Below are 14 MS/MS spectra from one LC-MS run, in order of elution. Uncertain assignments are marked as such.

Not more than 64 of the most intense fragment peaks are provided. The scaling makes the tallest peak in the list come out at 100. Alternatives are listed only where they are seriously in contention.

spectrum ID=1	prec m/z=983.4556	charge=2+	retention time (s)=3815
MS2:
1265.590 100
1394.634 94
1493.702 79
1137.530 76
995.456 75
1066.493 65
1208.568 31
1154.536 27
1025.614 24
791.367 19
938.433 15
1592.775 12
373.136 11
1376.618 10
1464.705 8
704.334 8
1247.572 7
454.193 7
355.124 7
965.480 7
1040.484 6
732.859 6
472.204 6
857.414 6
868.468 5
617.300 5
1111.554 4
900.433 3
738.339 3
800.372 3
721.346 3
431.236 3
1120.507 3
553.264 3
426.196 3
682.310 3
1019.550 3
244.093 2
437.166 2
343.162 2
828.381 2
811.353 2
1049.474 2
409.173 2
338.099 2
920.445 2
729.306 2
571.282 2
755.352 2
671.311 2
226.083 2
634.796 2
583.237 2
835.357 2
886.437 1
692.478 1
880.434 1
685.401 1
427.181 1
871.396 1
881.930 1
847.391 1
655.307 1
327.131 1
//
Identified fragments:
m/z 431.236: y3
m/z 617.300: y5
m/z 704.334: y6
m/z 791.367: y7
m/z 938.433: y8
m/z 995.456: y9
m/z 1066.493: y10
m/z 1137.530: y11
m/z 1208.568: y12
m/z 1265.590: y13
m/z 1394.634: y14
m/z 1493.702: y15
m/z 1592.775: y16
m/z 244.093: b2
m/z 373.136: b3
m/z 472.204: b4
m/z 828.381: b8
m/z 1049.474: y10-NH3
m/z 1120.507: y11-NH3
m/z 1247.572: y13-H2O
m/z 1376.618: y14-H2O
m/z 226.083: b2-H2O
m/z 355.124: b3-H2O
m/z 454.193: b4-H2O
m/z 553.264: b5-H2O
m/z 682.310: b6-H2O
m/z 811.353: b8-NH3
m/z 343.162: NEV internal
First choice: ENEVVEGAAAGFSSGEQQR at M+1 (confidence 0.99)
Theoretical neutral mass: 1963.8872 Da; Backbone bonds with an ion: 14 of 18; Protein match: ABC transporter transmembrane region domain-containing protein (BN1205_039280, B6KPA6)

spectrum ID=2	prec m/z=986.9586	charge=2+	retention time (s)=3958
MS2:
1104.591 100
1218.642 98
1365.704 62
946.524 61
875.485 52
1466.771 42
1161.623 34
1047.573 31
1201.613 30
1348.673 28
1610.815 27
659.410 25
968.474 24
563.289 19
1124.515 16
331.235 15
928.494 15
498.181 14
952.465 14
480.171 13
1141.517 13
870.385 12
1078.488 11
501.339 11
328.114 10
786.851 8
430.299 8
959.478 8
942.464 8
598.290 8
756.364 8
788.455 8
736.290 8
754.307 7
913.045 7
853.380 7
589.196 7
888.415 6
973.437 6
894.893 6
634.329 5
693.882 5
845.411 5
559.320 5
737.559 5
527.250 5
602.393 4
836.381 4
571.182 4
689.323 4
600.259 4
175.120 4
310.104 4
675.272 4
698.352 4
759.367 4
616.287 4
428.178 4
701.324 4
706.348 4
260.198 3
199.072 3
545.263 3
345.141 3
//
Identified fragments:
m/z 260.198: y2
m/z 331.235: y3
m/z 430.299: y4
m/z 501.339: y5
m/z 602.393: y6
m/z 659.410: y7
m/z 788.455: y8
m/z 875.485: y9
m/z 946.524: y10
m/z 1047.573: y11
m/z 1104.591: y12
m/z 1218.642: y13
m/z 1365.704: y14
m/z 1201.613: y13-NH3
m/z 1348.673: y14-NH3
m/z 199.072: b2-H2O
m/z 328.114: b3-H2O
m/z 589.196: b5-H2O
m/z 345.141: ASEG internal
First choice: ESEC(cam)TFNGTASEGTAVALK at M+1 (confidence 0.99)
Theoretical neutral mass: 1970.8891 Da; Backbone bonds with an ion: 13 of 18; Protein match: SAG-related sequence SRS40D (TGRH88_044420, A0A7J6K1T8)

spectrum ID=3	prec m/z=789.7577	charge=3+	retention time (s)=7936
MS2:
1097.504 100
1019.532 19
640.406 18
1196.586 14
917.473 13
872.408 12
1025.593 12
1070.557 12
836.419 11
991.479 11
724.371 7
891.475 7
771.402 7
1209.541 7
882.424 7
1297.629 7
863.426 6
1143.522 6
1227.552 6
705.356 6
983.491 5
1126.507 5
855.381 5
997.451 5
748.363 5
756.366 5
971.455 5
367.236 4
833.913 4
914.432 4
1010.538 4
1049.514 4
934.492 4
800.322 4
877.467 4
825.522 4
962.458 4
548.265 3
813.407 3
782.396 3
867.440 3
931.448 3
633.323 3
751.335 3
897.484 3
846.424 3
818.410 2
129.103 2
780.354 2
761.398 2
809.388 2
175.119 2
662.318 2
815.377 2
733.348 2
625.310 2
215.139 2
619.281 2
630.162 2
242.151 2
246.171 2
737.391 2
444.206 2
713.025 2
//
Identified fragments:
m/z 640.406: y6
m/z 825.522: y8
m/z 1025.593: y10
m/z 882.424: b8
m/z 997.451: b9
m/z 1126.507: b10
m/z 1227.552: b11
m/z 863.426: b16 2+
m/z 129.103: y1-H2O
m/z 215.139: y4-NH3 2+
m/z 891.475: y17-NH3 2+
m/z 751.335: b7-H2O
m/z 1209.541: b11-H2O
m/z 662.318: b12-NH3 2+
First choice: HQSVDTTIDETIAEGKPPVSLK at M+2 (confidence 0.85); or other (confidence 0.15)
Theoretical neutral mass: 2364.2173 Da; Backbone bonds with an ion: 7 of 21; Protein match: Putative transmembrane protein (BN1205_046730, B9QFV0)

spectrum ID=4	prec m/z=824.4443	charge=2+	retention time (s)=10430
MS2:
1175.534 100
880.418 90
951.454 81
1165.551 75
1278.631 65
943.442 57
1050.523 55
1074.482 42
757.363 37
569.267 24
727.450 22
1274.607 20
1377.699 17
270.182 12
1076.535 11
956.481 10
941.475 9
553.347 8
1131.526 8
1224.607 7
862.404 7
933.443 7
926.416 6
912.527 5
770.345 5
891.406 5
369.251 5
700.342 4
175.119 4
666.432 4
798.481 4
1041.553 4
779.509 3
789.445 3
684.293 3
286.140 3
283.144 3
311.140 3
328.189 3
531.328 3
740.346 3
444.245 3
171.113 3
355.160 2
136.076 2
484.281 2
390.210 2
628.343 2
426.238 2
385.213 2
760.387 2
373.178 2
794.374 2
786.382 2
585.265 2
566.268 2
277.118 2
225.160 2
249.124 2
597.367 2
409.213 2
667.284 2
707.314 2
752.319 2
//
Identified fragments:
m/z 175.119: y1
m/z 569.267: y5
m/z 684.293: y6
m/z 880.418: y8
m/z 951.454: y9
m/z 1050.523: y10
m/z 1165.551: y11
m/z 1278.631: y12
m/z 1377.699: y13
m/z 171.113: b2
m/z 270.182: b3
m/z 369.251: b4
m/z 597.367: b6
m/z 862.404: y8-H2O
m/z 933.443: y9-H2O
m/z 286.140: DVA internal
m/z 328.189: VLD internal
m/z 136.076: imm Y
First choice: GLVVLDVAPVDYSGSR at M+1 (confidence 0.99)
Theoretical neutral mass: 1645.8675 Da; Backbone bonds with an ion: 10 of 15; Protein match: Hydrolase, alpha/beta fold family domain-containing protein (BN1205_090460, V4ZC29)

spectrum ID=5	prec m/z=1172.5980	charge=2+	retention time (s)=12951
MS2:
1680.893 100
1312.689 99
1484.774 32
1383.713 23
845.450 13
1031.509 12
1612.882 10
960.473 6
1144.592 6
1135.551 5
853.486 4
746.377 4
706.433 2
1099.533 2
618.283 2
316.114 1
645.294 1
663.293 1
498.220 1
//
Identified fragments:
m/z 746.377: y6
m/z 845.450: y7
m/z 1144.592: y10
m/z 1484.774: y14
m/z 1680.893: y16
m/z 663.293: b6
m/z 960.473: b9
m/z 1031.509: b10
m/z 1312.689: b13
m/z 1383.713: b14
m/z 645.294: b6-H2O
m/z 316.114: DEA internal
First choice: FSLDEAPVTAPAIADVSNEIQR at M+1 (confidence 0.90)
Theoretical neutral mass: 2342.1754 Da; Backbone bonds with an ion: 9 of 21; Protein match: FHA domain-containing protein (BN1205_046505, V4ZCD5)

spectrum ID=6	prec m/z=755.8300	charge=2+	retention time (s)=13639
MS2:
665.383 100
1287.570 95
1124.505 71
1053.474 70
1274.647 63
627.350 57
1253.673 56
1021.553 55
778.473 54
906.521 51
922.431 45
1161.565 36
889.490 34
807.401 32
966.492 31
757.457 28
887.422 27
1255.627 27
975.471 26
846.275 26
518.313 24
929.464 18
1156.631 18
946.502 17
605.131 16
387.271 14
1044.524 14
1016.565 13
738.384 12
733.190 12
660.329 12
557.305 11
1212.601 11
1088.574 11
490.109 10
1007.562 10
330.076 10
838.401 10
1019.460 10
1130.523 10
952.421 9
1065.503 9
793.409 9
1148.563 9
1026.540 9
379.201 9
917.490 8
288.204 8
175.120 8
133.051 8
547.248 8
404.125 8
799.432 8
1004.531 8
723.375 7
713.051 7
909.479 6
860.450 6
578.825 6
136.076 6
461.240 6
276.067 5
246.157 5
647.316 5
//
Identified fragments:
m/z 175.120: y1
m/z 387.271: y3
m/z 518.313: y4
m/z 665.383: y5
m/z 778.473: y6
m/z 906.521: y7
m/z 1021.553: y8
m/z 330.076: b3
m/z 490.109: b4
m/z 605.131: b5
m/z 733.190: b6
m/z 846.275: b7
m/z 889.490: y7-NH3
m/z 1004.531: y8-NH3
m/z 404.125: C(cam)DQ internal
First choice: C(pyrocam)GEC(cam)DQIFMLVR (confidence 0.70); or other (confidence 0.30)

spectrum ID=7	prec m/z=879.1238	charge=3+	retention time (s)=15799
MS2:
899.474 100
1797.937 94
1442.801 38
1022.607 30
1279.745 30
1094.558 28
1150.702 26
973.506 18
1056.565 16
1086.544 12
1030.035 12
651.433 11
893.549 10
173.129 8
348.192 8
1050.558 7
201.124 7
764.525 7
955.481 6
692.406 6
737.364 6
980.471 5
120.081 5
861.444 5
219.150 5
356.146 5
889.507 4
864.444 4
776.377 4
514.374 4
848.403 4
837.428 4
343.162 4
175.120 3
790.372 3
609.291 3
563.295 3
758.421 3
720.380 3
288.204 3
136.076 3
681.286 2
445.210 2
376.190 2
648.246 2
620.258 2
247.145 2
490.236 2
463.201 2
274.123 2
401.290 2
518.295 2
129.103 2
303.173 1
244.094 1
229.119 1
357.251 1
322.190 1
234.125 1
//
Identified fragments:
m/z 175.120: y1
m/z 288.204: y2
m/z 401.290: y3
m/z 514.374: y4
m/z 651.433: y5
m/z 764.525: y6
m/z 893.549: y7
m/z 1022.607: y8
m/z 1150.702: y9
m/z 1279.745: y10
m/z 1442.801: y11
m/z 1797.937: y14
m/z 899.474: y14 2+
m/z 1030.035: y16 2+
m/z 1094.558: y17 2+
m/z 201.124: b2
m/z 348.192: b3
m/z 837.428: b7
m/z 173.129: a2
m/z 219.150: VF-CO internal
m/z 229.119: VE internal
m/z 244.094: EN internal
m/z 247.145: VF internal
m/z 343.162: VEN internal
m/z 356.146: PEE internal
m/z 376.190: FVE internal
m/z 490.236: FVEN internal
m/z 120.081: imm F
m/z 136.076: imm Y
First choice: TVFVENFPEEYEKEELHLLLR at M+1 (confidence 0.99)
Theoretical neutral mass: 2633.3377 Da; Backbone bonds with an ion: 16 of 20; Protein match: RNA binding protein, putative (BN1205_013140, B9PYD2)

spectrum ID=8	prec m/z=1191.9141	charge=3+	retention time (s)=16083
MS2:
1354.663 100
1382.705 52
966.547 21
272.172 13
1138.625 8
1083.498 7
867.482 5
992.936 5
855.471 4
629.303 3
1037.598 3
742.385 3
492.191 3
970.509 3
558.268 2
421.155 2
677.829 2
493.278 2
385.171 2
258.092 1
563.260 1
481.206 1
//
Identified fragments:
m/z 272.172: y2
m/z 558.268: y5
m/z 629.303: y6
m/z 742.385: y7
m/z 855.471: y8
m/z 970.509: y9
m/z 1354.663: y13
m/z 677.829: y13 2+
m/z 867.482: b9
m/z 966.547: b10
m/z 1138.625: b12
m/z 1382.705: b14
m/z 258.092: PC(cam) internal
m/z 385.171: PSAE internal
m/z 421.155: PC(cam)Y internal
m/z 492.191: PC(cam)YA internal
m/z 493.278: PGPIQ internal
First choice: VPGPIQFAGVTADEPC(cam)YAVM(ox)VPSAEDLLAGNDPR at M+1 (confidence 0.90)
Theoretical neutral mass: 3571.6963 Da; Backbone bonds with an ion: 11 of 33; Protein match: Probable ATP-dependent 6-phosphofructokinase (BN1205_090400, B6KFH7)

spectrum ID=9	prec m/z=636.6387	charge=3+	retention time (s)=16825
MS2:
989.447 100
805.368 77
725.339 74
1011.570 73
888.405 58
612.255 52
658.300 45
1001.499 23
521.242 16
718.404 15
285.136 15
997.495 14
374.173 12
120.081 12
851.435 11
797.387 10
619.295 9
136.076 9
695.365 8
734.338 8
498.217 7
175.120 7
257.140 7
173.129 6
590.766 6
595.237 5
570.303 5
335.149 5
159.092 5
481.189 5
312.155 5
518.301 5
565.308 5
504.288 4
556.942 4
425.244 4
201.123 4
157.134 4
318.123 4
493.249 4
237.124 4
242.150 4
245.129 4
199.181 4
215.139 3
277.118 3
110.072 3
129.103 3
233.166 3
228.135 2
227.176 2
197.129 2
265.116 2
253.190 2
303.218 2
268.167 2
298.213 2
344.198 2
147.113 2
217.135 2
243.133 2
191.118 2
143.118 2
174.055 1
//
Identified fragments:
m/z 175.120: y1
m/z 335.149: y2
m/z 498.217: y3
m/z 612.255: y4
m/z 725.339: y5
m/z 888.405: y6
m/z 989.447: y7
m/z 285.136: b2
m/z 658.300: b5
m/z 805.368: b6
m/z 318.123: y2-NH3
m/z 481.189: y3-NH3
m/z 595.237: y4-NH3
m/z 1001.499: b8-H2O
m/z 257.140: a2
m/z 197.129: IT-H2O internal
m/z 215.139: IT internal
m/z 217.135: FP-CO internal
m/z 228.135: LN internal
m/z 237.124: TY-CO internal
m/z 245.129: FP internal
m/z 265.116: TY internal
m/z 277.118: FE internal
m/z 374.173: PFE internal
m/z 521.242: FPFE internal
m/z 110.072: imm H
m/z 120.081: imm F
m/z 136.076: imm Y
First choice: HFPFEFITYLNYC(cam)R at M+1 (confidence 0.99)
Theoretical neutral mass: 1905.8872 Da; Backbone bonds with an ion: 10 of 13; Protein match: Casein kinase I (Q6QNM1)

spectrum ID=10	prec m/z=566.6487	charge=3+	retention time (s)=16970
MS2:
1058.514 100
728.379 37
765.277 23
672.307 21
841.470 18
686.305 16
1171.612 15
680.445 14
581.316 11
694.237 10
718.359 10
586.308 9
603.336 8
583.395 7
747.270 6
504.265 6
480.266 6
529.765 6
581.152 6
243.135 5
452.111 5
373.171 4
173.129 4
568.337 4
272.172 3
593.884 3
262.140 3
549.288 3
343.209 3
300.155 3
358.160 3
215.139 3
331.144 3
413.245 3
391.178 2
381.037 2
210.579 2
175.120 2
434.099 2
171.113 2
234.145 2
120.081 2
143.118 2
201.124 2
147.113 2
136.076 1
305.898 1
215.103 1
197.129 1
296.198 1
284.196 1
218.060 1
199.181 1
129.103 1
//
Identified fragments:
m/z 175.120: y1
m/z 272.172: y2
m/z 343.209: y3
m/z 480.266: y4
m/z 581.316: y5
m/z 728.379: y6
m/z 841.470: y7
m/z 1058.514: y9
m/z 529.765: y9 2+
m/z 1171.612: y10
m/z 586.308: y10 2+
m/z 171.113: b2
m/z 284.196: b3
m/z 413.245: b4
m/z 143.118: a2
m/z 215.139: LE-CO internal
m/z 218.060: GC(cam) internal
m/z 243.135: LE internal
m/z 300.155: GLE internal
m/z 331.144: IGC(cam) internal
m/z 120.081: imm F
First choice: LGLELIGC(cam)IFTHAPR at M+1 (confidence 0.99)
Theoretical neutral mass: 1695.9130 Da; Backbone bonds with an ion: 12 of 14; Protein match: NPL4 family protein (BN1205_018790, B9PI69)

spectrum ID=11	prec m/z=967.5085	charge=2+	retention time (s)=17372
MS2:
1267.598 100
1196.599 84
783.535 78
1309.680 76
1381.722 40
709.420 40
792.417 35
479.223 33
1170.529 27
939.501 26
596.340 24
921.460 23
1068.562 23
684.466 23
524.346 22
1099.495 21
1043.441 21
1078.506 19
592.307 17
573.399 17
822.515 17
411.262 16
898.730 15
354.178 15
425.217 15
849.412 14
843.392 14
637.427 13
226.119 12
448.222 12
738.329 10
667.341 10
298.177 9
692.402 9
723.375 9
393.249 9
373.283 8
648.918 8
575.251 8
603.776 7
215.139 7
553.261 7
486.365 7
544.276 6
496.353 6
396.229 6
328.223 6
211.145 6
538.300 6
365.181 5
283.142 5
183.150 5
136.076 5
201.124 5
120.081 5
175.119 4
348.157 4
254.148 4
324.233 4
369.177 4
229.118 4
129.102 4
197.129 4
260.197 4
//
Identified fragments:
m/z 365.181: y2
m/z 479.223: y3
m/z 592.307: y4
m/z 792.417: y6
m/z 939.501: y7
m/z 1196.599: y9
m/z 1309.680: y10
m/z 201.124: b2
m/z 298.177: b3
m/z 129.102: y1-H2O
m/z 348.157: y2-NH3
m/z 354.178: PQQ internal
m/z 425.217: PQQA internal
m/z 538.300: PQQAL internal
m/z 667.341: PQQALE internal
m/z 120.081: imm F
First choice: LSPQQALEQFSLLNW(diox)K (confidence 0.85); or other (confidence 0.15)
Theoretical neutral mass: 1932.9945 Da; Backbone bonds with an ion: 9 of 15

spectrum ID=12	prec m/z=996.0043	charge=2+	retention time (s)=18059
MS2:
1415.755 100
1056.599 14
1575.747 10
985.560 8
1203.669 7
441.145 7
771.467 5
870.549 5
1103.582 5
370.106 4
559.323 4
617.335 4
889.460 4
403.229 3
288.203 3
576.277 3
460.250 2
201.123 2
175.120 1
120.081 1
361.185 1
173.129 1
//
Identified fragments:
m/z 175.120: y1
m/z 361.185: y3
m/z 460.250: y4
m/z 559.323: y5
m/z 771.467: y7
m/z 870.549: y8
m/z 985.560: y9
m/z 1056.599: y10
m/z 1203.669: y11
m/z 1415.755: y13
m/z 201.123: b2
m/z 173.129: a2
m/z 120.081: imm F
First choice: SLVN(deam)C(cam)PDFADVVLVVEGR at M+1 (confidence 0.85); or SLVNC(cam)PDFADVVLVVEGR at M+2 (confidence 0.05)
A deamidated peptide is hard to tell from a heavier isotope of the unmodified one.
Theoretical neutral mass: 1988.9877 Da; Backbone bonds with an ion: 11 of 17; Protein match: Leucine-zipper-like transcriptional regulator 1, putative (BN1205_033580, B9PSA7)

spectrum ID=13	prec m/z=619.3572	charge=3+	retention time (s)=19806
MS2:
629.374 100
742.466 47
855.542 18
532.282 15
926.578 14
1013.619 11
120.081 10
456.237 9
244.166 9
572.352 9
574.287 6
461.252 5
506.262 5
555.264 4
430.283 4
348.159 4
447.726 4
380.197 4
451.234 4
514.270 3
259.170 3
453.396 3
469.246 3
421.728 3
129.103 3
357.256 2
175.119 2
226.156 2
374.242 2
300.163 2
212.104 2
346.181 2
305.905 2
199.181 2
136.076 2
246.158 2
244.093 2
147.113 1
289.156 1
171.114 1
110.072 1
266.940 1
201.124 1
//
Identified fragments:
m/z 175.119: y1
m/z 246.158: y2
m/z 430.283: y4
m/z 572.352: y6
m/z 629.374: y7
m/z 742.466: y8
m/z 855.542: y9
m/z 926.578: y10
m/z 1013.619: y11
m/z 348.159: b3
m/z 461.252: b4
m/z 532.282: b5
m/z 300.163: y3-NH3
m/z 514.270: b5-H2O
m/z 171.114: LG internal
m/z 201.124: SL internal
m/z 212.104: PN internal
First choice: M(ox)SLIAPNVSAILGAALAAR at M+1 (confidence 0.99)
Theoretical neutral mass: 1854.0397 Da; Backbone bonds with an ion: 12 of 18; Protein match: SnoRNA binding domain-containing protein (BN1205_103810, B9QJN0)

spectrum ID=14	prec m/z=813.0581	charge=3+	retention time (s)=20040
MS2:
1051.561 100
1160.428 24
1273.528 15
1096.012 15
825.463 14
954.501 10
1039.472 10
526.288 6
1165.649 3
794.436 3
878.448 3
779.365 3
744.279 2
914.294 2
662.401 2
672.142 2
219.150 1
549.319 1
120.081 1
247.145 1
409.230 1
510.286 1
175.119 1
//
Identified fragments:
m/z 175.119: y1
m/z 549.319: y4
m/z 662.401: y5
m/z 825.463: y6
m/z 954.501: y7
m/z 1051.561: y8
m/z 526.288: y8 2+
m/z 1039.472: y16 2+
m/z 1096.012: y17 2+
m/z 247.145: b2
m/z 1160.428: b9
m/z 1273.528: b10
m/z 219.150: a2
m/z 120.081: imm F
First choice: VFIMDNC(cam)EELIPEYLNFIR with a sodium ion in place of a proton (+21.982 Da); the site is not settled (confidence 0.90)
Protein match: Heat shock protein HSP 90-alpha (HSP90AA1, P07900)

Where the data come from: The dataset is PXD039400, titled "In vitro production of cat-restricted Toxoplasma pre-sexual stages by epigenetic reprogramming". Species listed for the study: Homo sapiens and Toxoplasma gondii RH. Sample conditions: strain: RH AP2XII-1 mAID / AP2XI-2 mAID; material: infected human foreskin fibroblast cells; genotype: AP2XII-1 and AP2XI-2 conditional double knockdown (auxin-inducible degron); treatment: indole-3-acetic acid (AP2 depletion); time: 48 h; medium: DMEM with 10% fetal bovine serum. Cleaved with trypsin. The experiment used Q Exactive HF as its mass spectrometer.